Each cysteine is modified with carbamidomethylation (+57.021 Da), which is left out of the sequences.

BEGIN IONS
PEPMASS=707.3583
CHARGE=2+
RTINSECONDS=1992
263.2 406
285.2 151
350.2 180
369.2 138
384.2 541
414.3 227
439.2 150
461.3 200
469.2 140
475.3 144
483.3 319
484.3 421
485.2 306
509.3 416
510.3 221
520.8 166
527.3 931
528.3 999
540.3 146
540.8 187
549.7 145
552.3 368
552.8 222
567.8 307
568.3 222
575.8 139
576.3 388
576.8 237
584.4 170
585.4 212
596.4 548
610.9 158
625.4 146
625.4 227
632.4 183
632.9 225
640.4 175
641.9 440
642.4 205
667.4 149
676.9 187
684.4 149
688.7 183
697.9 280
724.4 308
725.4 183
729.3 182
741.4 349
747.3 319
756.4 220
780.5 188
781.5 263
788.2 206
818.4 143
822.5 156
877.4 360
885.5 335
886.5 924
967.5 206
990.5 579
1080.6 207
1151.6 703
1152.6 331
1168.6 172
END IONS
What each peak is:
263.2 y2 +PF
350.2 y3 +S
747.3 y7
818.4 y8 +A
285.2 b2 +FH
384.2 b3 +V
483.3 b4 +V
596.4 b5 +I
667.4 b6 +A
724.4 b7 +G
475.3 b9^2+ +PQ
1151.6 b11 +DS
729.3 y7-H2O
568.3 a5
725.4 b7 iso1
1152.6 b11 iso1
Suggested sequence: FHVVIAGPQDSPF - confident
Modifications: none; Calculated monoisotopic mass: 1412.7089 Da; Precursor error: -4.8 ppm; Explained intensity: 26%; Backbone bonds with an ion: 9 of 12; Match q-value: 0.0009; Source protein: Ubiquitin-conjugating enzyme E2 N (UBE2N, P61088); Position in protein: 35-47; Species: Homo sapiens; Precursor neutral mass: 1412.702 Da; Order not shown by the fragments: F1-H2, P8-Q9, P12-F13

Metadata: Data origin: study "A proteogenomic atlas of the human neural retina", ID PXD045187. Sample: Homo sapiens. Retina homogenised, reduced/alkylated, in-solution digestion with trypsin, chymotrypsin or LysC+AspN; Evosep One C18 (30 samples/day), timsTOF Pro 2, positive mode dda-PASEF. Proteins were cut into peptides with chymotrypsin. Measured on timsTOF Pro 2. Low-resolution MS/MS; allow 0.5 m/z on fragment masses.